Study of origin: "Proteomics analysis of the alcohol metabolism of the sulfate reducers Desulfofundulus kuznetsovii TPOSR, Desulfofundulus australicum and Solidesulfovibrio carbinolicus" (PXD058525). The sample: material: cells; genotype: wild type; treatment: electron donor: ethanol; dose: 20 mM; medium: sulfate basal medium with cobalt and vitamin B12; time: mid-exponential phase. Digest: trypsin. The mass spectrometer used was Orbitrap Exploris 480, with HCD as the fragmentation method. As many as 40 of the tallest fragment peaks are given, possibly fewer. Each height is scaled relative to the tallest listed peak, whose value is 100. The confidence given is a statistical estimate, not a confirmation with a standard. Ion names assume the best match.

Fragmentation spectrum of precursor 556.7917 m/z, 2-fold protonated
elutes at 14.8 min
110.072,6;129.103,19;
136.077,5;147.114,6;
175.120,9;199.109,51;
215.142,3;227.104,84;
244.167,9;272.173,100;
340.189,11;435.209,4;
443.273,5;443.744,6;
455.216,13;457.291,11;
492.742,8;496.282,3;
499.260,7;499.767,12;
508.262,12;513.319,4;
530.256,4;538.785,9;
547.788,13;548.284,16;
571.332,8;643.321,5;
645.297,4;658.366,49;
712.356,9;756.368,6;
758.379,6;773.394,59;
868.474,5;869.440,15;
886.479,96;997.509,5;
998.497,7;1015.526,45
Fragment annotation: 129.103 y1-H2O | 147.114 y1 | 199.109 a2 | 227.104 b2 | 244.167 y2 | 340.189 b3 | 435.209 b8^2 | 443.744 y8^2 | 455.216 b4 | 457.291 y4 | 499.260 y9-H2O^2 | 508.262 y9^2 | 547.788 prec-H2O^2 | 548.284 prec-NH3^2 | 571.332 y5 | 658.366 y6 | 756.368 y7-NH3 | 773.394 y7 | 868.474 y8-H2O | 886.479 y8 | 997.509 y9-H2O | 998.497 y9-NH3 | 1015.526 y9
Possible peptides:
* PELDSNGRPK	0.99
Chemical formula: C46H77N15O17 | Share of listed intensity explained: 72% | Cleavages seen: 8 of 9 | Neutral mass: 1111.569 Da | Order taken from the database: G7-R8